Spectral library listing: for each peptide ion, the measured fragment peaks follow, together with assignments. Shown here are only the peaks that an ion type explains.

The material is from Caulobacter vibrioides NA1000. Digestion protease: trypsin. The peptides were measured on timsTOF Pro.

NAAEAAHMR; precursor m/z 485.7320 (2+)
229.129 [60] = a3
240.099 [68] = b3-NH3
257.123 [136] = b3
289.131 [25] = y2-NH3
293.146 [39] = y5++
306.157 [129] = y2
357.669 [41] = y6++
386.163 [55] = b4
426.188 [52] = y3-NH3
443.220 [311] = y3
457.207 [31] = b5
477.216 [58] = precursor-NH3++
497.234 [53] = y4-NH3
514.254 [760] = y4
568.263 [28] = y5-NH3
585.292 [952] = y5
696.326 [281] = y6-H2O
697.307 [119] = y6-NH3
714.335 [999] = y6
767.359 [28] = y7-H2O
768.343 [163] = y7-NH3
785.377 [154] = y7
856.408 [184] = y8
970.449 [69] = precursor
Posterior probability: 99%

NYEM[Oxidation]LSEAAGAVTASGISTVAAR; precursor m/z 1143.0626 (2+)
250.118 [22] = a2
278.114 [20] = b2
317.193 [55] = y3
416.257 [15] = y4
517.314 [31] = y5
554.188 [32] = b4
604.339 [128] = y6
650.253 [45] = b5-NH3
667.270 [17] = b5
754.311 [29] = b6
774.448 [26] = y8
861.482 [69] = y9
883.350 [46] = b7
932.517 [85] = y10
937.377 [17] = b8-NH3
939.993 [17] = y20++
1007.400 [17] = b9-H2O
1025.414 [72] = b9
1033.558 [84] = y11
1132.637 [48] = y12
1134.547 [115] = precursor-NH3++
1153.468 [27] = b11
1203.650 [28] = y13
1260.693 [54] = y14
1331.745 [15] = y15
1335.593 [25] = b13-H2O
2285.108 [999] = precursor
Posterior probability: 99%